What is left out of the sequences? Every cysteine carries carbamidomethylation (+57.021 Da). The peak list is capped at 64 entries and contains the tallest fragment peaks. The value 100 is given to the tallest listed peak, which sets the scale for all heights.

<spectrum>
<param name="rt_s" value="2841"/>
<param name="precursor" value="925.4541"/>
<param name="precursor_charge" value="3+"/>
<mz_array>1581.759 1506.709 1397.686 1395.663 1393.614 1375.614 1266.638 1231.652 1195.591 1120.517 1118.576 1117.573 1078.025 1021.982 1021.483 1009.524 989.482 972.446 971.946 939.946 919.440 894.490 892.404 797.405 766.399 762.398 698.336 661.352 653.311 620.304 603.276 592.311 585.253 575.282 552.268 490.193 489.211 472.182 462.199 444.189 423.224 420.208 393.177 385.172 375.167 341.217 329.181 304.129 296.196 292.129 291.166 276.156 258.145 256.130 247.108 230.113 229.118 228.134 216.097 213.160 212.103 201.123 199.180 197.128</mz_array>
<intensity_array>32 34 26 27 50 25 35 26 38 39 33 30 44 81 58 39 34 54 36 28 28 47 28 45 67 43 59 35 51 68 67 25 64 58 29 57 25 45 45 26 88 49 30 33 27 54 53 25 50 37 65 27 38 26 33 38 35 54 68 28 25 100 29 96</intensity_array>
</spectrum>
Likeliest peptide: AGYTNLIVTM[+15.9949]NGQEAWDKLTEFEK [99%]
Molecular formula: C123H188N30O41S
Theoretical neutral mass: 2773.3269 Da
Error: +4.9 ppm
Explained intensity: 51%
Bond coverage: 15 of 23
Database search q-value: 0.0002
Neutral mass: 2773.340 Da
Stretches of unproven order: A1-Y3, N5-L6, T9-Q13, E23-K24
Fragment matches:
mz,ion
258.145,y2-H2O
276.156,y2
292.129,b3
329.181,int. TNL
341.217,int. NLI
375.167,b4-H2O
393.177,b4
423.224,y3
462.199,int. VTM[+15.9949]N
489.211,b5-H2O
490.193,b5-NH3
552.268,y4
592.311,a6
603.276,b6-NH3
620.304,b6
653.311,y5
698.336,y11++
766.399,y6
894.490,y7
919.440,precursor-H2O+++
939.946,y16-CH4SO++
971.946,y16++
972.446,y16++ M+1
989.482,y17-CH4SO++
1009.524,y8
1021.483,y17++
1021.982,y17++ M+1
1078.025,y18++
1195.591,y9
1266.638,y10
1395.663,y11
1506.709,y12-NH3

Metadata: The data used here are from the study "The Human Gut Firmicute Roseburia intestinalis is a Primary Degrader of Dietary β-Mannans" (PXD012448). Taxonomy: Roseburia intestinalis L1-82. Conditions of this sample: strain: L1-82; genome: PRJNA30005; medium: YCFA with 0.5% acetylated galactoglucomannan; time: mid-exponential phase. Enzyme: trypsin. The spectra come from Q Exactive, and fragmentation was by HCD.